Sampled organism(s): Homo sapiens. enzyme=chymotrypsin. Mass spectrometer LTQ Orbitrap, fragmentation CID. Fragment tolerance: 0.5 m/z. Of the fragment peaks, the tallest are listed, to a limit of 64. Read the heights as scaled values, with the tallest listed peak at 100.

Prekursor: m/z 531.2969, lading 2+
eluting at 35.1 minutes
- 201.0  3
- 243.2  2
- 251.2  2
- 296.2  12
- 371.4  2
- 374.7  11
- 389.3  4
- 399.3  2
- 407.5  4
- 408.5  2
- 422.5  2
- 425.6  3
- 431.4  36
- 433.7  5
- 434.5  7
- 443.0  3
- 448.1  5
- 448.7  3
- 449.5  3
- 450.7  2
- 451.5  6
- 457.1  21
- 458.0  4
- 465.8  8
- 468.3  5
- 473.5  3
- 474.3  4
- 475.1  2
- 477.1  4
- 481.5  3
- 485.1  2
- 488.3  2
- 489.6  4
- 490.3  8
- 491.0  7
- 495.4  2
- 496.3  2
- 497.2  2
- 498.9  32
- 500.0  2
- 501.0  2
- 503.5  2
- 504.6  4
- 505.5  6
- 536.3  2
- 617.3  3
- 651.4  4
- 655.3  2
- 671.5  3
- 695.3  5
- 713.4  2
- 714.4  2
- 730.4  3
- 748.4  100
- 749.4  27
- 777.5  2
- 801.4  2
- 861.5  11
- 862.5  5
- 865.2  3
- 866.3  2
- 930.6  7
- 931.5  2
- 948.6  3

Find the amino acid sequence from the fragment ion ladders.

With m/z 531.2969 and charge 2+, the precursor has a neutral mass of 1060.579 Da.

y series read C-terminus first; origin at water plus a proton (19.018):
y? 389.3: +370.3 = a gap, left open
y? 536.3: +147.0 = F
y? 651.4: +115.1 = D
y? 748.4: +97.0 = P
y? 861.5: +113.1 = L/I
y? 948.6: +87.1 = S
Last y -> MH+ (whole peptide): 113.0 = L/I

Sequence with mass gaps: LSLPDF(370.3 Da). Leu and Ile weigh the same, so both are written L.

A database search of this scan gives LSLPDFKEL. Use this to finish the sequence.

KEL weighs 370.222, for the gap of 370.3.
Calculated mass 1060.580 Da; observed 1060.579 Da.

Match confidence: firm
Identified fragments: 389.3 = y3, 536.3 = y4, 651.4 = y5, 748.4 = y6, 374.7 = y6++, 861.5 = y7, 431.4 = y7++, 948.6 = y8, 243.2 = y2-H2O, 730.4 = y6-H2O, 296.2 = b3-H2O, 655.3 = b6-H2O, 465.8 = b8++ or y8-H2O++, 749.4 = y6 M+1, 862.5 = y7 M+1